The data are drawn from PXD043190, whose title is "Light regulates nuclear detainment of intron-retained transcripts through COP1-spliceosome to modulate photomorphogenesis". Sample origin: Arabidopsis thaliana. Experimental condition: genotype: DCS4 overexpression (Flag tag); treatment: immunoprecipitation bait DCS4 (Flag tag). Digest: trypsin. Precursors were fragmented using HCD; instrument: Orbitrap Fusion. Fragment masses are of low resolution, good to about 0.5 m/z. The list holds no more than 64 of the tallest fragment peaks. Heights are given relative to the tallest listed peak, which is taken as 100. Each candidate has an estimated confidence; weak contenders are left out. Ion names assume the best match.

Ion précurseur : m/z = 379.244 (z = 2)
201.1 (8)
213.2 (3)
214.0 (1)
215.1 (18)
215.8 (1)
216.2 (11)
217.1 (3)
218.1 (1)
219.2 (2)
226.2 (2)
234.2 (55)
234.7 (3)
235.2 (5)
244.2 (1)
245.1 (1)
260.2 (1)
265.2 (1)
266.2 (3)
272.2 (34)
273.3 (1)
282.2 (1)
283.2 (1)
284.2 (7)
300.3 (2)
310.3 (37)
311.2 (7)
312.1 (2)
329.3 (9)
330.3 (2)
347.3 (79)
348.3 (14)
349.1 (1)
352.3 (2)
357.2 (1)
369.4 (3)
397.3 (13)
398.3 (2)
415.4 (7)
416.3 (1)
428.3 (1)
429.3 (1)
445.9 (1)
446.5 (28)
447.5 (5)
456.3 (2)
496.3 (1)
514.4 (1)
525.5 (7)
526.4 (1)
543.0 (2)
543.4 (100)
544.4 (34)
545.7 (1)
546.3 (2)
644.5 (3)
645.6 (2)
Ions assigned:
234.2 → y2 +SK
347.3 → y3 +L
446.5 → y4 +V
543.4 → y5 +P
272.2 → y5++
215.1 → b2 +TL
525.5 → y5-H2O
284.2 → a3
447.5 → y4 iso1
544.4 → y5 iso1
Peptide: TLPVLSK [50%]; alternatively TIPVLSK [50%]
Mass alone cannot separate the I and L versions.
Observed mass: 756.473 Da